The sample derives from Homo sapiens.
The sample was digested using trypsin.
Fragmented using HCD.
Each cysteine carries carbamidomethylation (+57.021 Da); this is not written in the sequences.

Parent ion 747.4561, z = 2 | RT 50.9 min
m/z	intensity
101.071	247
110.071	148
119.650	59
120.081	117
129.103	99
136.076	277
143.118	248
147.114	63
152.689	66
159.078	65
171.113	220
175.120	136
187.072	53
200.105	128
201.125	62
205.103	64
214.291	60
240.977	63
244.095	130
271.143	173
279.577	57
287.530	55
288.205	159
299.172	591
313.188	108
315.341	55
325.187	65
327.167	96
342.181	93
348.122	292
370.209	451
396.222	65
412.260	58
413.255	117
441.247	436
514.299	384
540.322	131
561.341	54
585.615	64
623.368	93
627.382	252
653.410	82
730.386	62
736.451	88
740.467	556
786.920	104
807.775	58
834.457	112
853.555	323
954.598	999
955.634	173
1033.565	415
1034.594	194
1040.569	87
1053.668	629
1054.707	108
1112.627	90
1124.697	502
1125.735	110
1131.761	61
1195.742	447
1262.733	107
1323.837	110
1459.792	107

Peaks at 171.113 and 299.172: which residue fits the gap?
The gap comes to 128.059. The residue that fits is glutamine (Q), residue mass 128.059.

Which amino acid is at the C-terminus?
Arginine [R].

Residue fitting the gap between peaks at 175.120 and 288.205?
Gap: 113.085 | Match: leucine or isoleucine (L/I) | Residue mass: 113.084

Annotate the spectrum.
175.120 [y1 +R], 288.205 [y2 +L], 514.299 [y4 +PE], 627.382 [y5 +I], 740.467 [y6 +L], 853.555 [y7 +I], 954.598 [y8 +T], 1053.668 [y9 +V], 1124.697 [y10 +A], 1195.742 [y11 +A], 171.113 [b2 +AV], 299.172 [b3 +Q], 370.209 [b4 +A], 441.247 [b5 +A], 143.118 [a2], 200.105 [internal-QA], 201.125 [internal-VT], 271.143 [internal-QAA], 101.071 [imm(Q)]

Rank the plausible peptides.
1) AVQAAVTILIPELR - 99%

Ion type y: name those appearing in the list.
y1, y2, y4, y5, y6, y7, y8, y9, y10 and y11.

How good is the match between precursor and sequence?
The m/z calculates to 747.4561, so the error is 0.0 ppm.

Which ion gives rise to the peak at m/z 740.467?
It is y6 at m/z 740.467: the last 6 residues (LIPELR), charge 1+.

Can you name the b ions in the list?
b2, b3, b4 and b5.